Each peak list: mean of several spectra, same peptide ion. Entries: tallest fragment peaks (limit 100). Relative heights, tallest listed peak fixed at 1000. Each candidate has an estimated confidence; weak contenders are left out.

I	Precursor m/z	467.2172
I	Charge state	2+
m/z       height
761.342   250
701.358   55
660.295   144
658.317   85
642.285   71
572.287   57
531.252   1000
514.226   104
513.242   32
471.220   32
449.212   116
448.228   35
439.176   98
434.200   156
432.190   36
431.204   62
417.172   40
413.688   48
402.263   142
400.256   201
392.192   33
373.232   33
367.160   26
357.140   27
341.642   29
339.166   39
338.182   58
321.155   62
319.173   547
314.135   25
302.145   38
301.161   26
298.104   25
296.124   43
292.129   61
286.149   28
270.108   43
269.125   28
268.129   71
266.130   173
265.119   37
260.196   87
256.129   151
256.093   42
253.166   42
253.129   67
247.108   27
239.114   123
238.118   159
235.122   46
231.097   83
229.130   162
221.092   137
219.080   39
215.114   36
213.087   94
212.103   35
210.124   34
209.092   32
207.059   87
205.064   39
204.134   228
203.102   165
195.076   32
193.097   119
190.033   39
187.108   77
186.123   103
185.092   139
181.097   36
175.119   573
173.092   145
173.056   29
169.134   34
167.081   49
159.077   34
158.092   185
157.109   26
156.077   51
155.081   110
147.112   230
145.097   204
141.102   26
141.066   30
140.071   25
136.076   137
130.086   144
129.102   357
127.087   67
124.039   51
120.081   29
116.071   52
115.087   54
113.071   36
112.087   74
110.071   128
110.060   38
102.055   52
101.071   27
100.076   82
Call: ATTEPDGSR, 99%
Modified residues: none
Formula: C36H60N12O17
Calculated monoisotopic mass: 932.4199 Da
Backbone bonds with an ion: 6 of 8
Protein: Probable L,D-transpeptidase YbiS (ybiS, P0AAX8)
Protein positions: 240-248
Species: Escherichia coli
Ions assigned:
102.055,immonium E
112.087,immonium R-NH3
145.097,a2
155.081,b2-H2O
157.109,y1-H2O
158.092,y1-NH3
173.056,internal DG
173.092,b2
175.119,y1
185.092,internal PD-CO
203.102,internal TT
209.092,y4-NH3 2+
213.087,internal PD
231.097,internal TE
256.129,b3-H2O
266.130,y5 2+
270.108,internal PDG
301.161,y3-H2O
302.145,y3-NH3
319.173,y3
357.140,internal PDGS
417.172,y4-NH3
434.200,y4
513.242,y5-H2O
514.226,y5-NH3
531.252,y5
642.285,y6-H2O
660.295,y6
761.342,y7

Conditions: The sample under study is from Escherichia coli. The spectra were recorded with HCD fragmentation.